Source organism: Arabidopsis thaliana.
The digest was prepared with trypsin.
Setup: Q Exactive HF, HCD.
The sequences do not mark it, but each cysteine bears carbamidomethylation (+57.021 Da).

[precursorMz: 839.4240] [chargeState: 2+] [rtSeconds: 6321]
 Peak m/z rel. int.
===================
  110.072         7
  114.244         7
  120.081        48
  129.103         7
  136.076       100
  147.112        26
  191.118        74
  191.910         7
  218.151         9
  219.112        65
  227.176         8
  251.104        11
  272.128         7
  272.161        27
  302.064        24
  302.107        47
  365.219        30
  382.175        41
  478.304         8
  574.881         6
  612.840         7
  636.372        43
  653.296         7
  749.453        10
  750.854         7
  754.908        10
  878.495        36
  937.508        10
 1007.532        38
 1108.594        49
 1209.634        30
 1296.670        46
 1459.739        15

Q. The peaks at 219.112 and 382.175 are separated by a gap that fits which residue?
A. The gap comes to 163.063. The residue that fits is tyrosine (Y), residue mass 163.063.

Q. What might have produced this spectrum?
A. AFYSTTEEISALFAK
Confidence: 0.99
Could also be: none in contention

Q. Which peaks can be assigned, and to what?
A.
y1 147.112
y2 218.151
y3 365.219
y4 478.304
y6 636.372
y7 749.453
y8 878.495
y9 1007.532
y10 1108.594
y11 1209.634
y12 1296.670
y13 1459.739
b2 219.112
b3 382.175
y1-H2O 129.103
b6-H2O 653.296
a2 191.118
internal YS 251.104
internal ISA 272.161
imm(F) 120.081
imm(Y) 136.076

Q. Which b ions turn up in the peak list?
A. b2 and b3.